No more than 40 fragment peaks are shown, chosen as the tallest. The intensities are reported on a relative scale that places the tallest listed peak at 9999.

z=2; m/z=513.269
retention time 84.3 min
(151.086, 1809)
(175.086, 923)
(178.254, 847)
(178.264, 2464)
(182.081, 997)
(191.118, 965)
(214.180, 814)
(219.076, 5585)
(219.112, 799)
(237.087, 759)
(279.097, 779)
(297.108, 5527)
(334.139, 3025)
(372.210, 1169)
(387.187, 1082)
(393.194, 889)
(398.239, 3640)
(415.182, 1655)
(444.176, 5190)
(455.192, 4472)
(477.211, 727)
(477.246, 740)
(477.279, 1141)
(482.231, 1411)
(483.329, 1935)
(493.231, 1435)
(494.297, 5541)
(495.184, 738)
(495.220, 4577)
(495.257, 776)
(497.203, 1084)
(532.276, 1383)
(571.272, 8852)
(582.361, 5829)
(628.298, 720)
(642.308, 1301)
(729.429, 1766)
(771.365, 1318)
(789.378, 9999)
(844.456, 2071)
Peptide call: NVIALAFDY (0.99)
Modified residues: none; Elemental formula: C49H72N10O14; Intensity explained: 37%; Bond coverage: 4 of 8; Neutral mass: 1024.523 Da
Identified fragments:
(151.086, 1809) unassigned
(175.086, 923) unassigned
(178.254, 847) unassigned
(178.264, 2464) unassigned
(182.081, 997) y1
(191.118, 965) unassigned
(214.180, 814) unassigned
(219.076, 5585) unassigned
(219.112, 799) unassigned
(237.087, 759) unassigned
(279.097, 779) y2-H2O
(297.108, 5527) y2
(334.139, 3025) int AFD
(372.210, 1169) unassigned
(387.187, 1082) unassigned
(393.194, 889) unassigned
(398.239, 3640) b4
(415.182, 1655) unassigned
(444.176, 5190) y3
(455.192, 4472) unassigned
(477.211, 727) unassigned
(477.246, 740) unassigned
(477.279, 1141) unassigned
(482.231, 1411) unassigned
(483.329, 1935) unassigned
(493.231, 1435) unassigned
(494.297, 5541) b5-NH3
(495.184, 738) unassigned
(495.220, 4577) unassigned
(495.257, 776) unassigned
(497.203, 1084) y4-H2O
(532.276, 1383) unassigned
(571.272, 8852) unassigned
(582.361, 5829) b6
(628.298, 720) y5
(642.308, 1301) unassigned
(729.429, 1766) b7
(771.365, 1318) unassigned
(789.378, 9999) unassigned
(844.456, 2071) b8

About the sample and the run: Biological source: Homo sapiens. Sample details: material: brain tumor tissue; clinical group: medulloblastoma; extract: HLA class I immunoprecipitation (W6/32). The samples were not digested with a protease. Spectra were recorded on Orbitrap Fusion Lumos using CID fragmentation.